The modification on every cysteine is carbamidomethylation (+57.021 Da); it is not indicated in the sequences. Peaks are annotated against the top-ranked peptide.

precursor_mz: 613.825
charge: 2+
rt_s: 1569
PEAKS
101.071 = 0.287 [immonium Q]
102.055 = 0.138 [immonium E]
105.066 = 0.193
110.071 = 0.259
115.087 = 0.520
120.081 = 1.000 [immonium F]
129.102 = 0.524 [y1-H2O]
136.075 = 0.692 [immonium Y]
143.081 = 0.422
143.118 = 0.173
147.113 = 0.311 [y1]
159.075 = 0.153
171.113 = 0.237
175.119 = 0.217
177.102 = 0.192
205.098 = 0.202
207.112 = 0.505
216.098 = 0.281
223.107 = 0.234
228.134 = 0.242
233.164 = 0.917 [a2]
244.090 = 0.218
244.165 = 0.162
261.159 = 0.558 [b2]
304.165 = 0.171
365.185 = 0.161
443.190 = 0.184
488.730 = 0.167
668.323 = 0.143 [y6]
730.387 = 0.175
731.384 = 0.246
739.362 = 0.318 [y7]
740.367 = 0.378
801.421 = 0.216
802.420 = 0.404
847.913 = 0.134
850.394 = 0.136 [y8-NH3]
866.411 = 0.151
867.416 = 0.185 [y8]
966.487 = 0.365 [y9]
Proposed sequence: FIVQAATYGEK (confidence 99%)
Molecular formula: C57H87N13O17
Explained intensity: 46%
Backbone bonds with an ion: 5 of 10
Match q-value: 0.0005

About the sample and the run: Source species: Arabidopsis thaliana. Experimental condition: material: anthers; time: flower stage 12-15; genotype: wild type; extract: anti-FLAG immunoprecipitation. The protease used was trypsin. Which instrument and fragmentation? LTQ and HCD.